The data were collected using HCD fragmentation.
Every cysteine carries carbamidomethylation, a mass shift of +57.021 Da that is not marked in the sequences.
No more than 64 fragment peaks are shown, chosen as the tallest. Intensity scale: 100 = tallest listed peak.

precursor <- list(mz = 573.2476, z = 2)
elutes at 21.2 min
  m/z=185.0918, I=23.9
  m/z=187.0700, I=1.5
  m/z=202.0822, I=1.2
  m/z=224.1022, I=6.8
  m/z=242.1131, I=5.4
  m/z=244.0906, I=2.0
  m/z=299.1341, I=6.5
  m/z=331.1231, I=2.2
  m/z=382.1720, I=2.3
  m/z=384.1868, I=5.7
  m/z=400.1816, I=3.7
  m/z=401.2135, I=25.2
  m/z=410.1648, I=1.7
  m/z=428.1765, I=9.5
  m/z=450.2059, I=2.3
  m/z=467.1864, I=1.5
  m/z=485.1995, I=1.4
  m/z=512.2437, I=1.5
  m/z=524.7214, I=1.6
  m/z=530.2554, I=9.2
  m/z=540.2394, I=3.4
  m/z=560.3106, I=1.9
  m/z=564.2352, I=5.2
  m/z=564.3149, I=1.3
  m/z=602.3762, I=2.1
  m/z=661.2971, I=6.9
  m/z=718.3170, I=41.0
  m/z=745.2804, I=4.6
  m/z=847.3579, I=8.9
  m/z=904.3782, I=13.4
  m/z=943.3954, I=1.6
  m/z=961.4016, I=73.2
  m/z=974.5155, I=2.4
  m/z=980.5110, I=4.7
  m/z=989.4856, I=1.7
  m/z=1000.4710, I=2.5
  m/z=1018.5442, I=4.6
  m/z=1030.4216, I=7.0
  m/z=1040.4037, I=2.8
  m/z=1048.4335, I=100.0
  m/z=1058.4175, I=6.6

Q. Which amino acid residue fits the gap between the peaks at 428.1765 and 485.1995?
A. Taking the difference yields 57.0230, in agreement with glycine (G), residue mass 57.0215.

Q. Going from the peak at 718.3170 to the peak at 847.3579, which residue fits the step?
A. The gap equals 129.0409 and corresponds to glutamate (E), which has a residue mass of 129.0426.

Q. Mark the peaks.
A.
b2+	185.0918
int GE	187.0700
int SGG	202.0822
b3-H2O+	224.1022
b3+	242.1131
int GGE	244.0906
b4+	299.1341
int SGGE	331.1231
y3-NH3+	384.1868
a5+	400.1816
y3+	401.2135
b5-H2O+	410.1648
b5+	428.1765
b6-H2O+	467.1864
b6+	485.1995
y4-H2O+	512.2437
y10++	524.7214
y4+	530.2554
y5+	661.2971
y6+	718.3170
b8+	745.2804
y7+	847.3579
y8+	904.3782
y9-H2O+	943.3954
y9+	961.4016
y10-H2O+	1030.4216
y10+	1048.4335

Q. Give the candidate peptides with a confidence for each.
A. PSGGEGMEPER (prob. 99%)